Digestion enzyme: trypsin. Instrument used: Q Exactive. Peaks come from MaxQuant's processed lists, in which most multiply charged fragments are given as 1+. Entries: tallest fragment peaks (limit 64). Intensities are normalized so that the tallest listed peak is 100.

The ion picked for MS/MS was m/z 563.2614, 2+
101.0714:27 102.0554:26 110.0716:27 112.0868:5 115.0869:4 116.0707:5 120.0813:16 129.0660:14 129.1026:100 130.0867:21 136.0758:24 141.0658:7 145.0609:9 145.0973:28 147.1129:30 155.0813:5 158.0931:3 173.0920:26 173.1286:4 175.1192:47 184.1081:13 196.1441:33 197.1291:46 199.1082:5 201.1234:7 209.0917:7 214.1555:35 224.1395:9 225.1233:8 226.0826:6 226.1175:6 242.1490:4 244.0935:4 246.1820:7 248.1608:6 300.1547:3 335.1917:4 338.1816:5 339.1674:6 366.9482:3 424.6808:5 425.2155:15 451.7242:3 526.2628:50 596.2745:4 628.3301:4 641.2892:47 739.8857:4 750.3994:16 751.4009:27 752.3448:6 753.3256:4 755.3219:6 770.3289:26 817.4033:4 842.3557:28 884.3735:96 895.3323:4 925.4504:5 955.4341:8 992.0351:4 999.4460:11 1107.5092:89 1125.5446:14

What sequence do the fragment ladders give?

The precursor sits at m/z 563.2614 with charge 2+, so the neutral mass is 1124.508 Da.

y-ion ladder, read starting at the C-terminus, from H2O plus a proton (19.018):
y1 175.1192: +156.1014 = R
y2 338.1816: +163.0624 = Y
y3 425.2155: +87.0339 = S
y4 526.2628: +101.0473 = T
y5 641.2892: +115.0264 = D
y6 770.3289: +129.0397 = E
y7 884.3735: +114.0446 = N
Delta (MH+ - last y): 241.14 = possibly L/I + Q (order not shown)

These steps get as far as <241.14>NEDTSYR, leaving the gaps open.

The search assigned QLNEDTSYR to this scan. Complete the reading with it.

QL accounts for the 241.14 gap (calc. 241.143).
Whole peptide: calculated 1124.510 Da, measured 1124.508.

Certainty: very strong
Fragment annotation: 175.12 y1, 338.18 y2, 425.22 y3, 526.26 y4, 641.29 y5, 770.33 y6, 884.37 y7, 242.15 b2, 158.09 y1-NH3, 224.14 b2-H2O, 225.12 b2-NH3, 339.17 b3-NH3, 101.07 a1, 214.16 a2, 102.06 Imm-E, 112.09 Imm-R-NH3, 136.08 Imm-Y